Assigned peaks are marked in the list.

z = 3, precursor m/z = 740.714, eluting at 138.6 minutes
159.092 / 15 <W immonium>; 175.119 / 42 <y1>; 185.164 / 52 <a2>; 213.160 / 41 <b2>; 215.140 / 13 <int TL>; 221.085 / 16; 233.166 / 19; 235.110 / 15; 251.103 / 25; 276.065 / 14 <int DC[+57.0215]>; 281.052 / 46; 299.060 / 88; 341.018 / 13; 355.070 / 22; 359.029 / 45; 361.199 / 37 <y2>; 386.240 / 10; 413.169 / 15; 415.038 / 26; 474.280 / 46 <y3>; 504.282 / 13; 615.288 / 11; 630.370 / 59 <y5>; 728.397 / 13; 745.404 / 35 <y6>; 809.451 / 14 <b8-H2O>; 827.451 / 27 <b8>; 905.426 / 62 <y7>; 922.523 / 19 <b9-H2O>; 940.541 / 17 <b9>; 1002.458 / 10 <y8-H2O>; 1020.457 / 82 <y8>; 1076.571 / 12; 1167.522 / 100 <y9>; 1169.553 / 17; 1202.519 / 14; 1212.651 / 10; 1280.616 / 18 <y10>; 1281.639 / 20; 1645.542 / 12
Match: VLLADVDTLLFDC[+57.0215]DGVLWR (confident)
Mods: carbamidomethylation on C13
Calculated monoisotopic mass: 2219.1296 Da
Bonds covered: 11 of 18
From protein: Glycerol-3-phosphate phosphatase (Pgp, A0A3L7HAL2)
Residues: 23-41
Precursor neutral mass: 2219.120 Da
Order not shown by the fragments: V1-L2, L3-T8, G15-V16

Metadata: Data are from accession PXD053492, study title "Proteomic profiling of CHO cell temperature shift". Source species: Cricetulus griseus. Conditions of this sample: strain: CHO-K1 (monoclonal antibody producing); material: cells; medium: SFM-II; treatment: 37 °C (no shift). Digested with trypsin. Fragmentation was carried out by HCD, with Orbitrap Eclipse as the instrument.